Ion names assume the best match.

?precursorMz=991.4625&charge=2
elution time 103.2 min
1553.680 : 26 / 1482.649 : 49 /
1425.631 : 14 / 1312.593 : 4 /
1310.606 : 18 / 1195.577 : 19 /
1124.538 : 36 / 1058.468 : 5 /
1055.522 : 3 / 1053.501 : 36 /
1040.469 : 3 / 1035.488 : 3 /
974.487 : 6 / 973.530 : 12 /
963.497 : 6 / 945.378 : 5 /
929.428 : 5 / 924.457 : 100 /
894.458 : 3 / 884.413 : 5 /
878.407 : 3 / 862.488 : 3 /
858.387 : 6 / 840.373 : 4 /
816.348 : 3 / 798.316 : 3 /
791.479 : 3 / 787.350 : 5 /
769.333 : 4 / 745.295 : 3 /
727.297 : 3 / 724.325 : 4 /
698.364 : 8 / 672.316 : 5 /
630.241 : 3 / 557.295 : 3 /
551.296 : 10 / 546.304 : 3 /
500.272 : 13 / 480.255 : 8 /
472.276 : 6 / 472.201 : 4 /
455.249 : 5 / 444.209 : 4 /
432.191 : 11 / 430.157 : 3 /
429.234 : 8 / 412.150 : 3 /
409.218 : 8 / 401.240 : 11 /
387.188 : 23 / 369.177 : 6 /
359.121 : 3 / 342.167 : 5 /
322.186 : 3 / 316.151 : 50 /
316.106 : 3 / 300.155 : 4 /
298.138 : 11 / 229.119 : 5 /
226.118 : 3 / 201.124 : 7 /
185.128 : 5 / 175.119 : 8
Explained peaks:
175.119  y1
185.128  int LA
201.124  b2
229.119  int DL
298.138  b3-H2O
300.155  int DLA
316.151  b3
322.186  y2
359.121  int AGDD
369.177  int AAEP
387.188  int SDLA
401.240  a4
409.218  y3
429.234  b4
472.276  a5
480.255  y4
500.272  b5
551.296  y5
557.295  b6
672.316  b7
698.364  y6
769.333  b8-H2O
787.350  b8
840.373  b9-H2O
858.387  b9
924.457  y8
929.428  b10
1035.488  y9-H2O
1040.469  b11-H2O
1053.501  y9
1058.468  b11
1124.538  y10
1195.577  y11
1310.606  y12
1425.631  y13
1482.649  y14
1553.680  y15
Matches:
1. LSDLAGDDAAEPEFAASFR [99%]
PTMs: none; Formula: C86H128N22O32; Theoretical neutral mass: 1980.9065 Da; Mass error: +2.0 ppm; Explained intensity: 82%; Backbone bonds with an ion: 16 of 18; Observed mass: 1980.910 Da

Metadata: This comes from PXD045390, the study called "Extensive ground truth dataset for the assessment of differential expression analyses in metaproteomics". Protease used: trypsin. Precursors were fragmented using HCD; instrument: Orbitrap Exploris 480.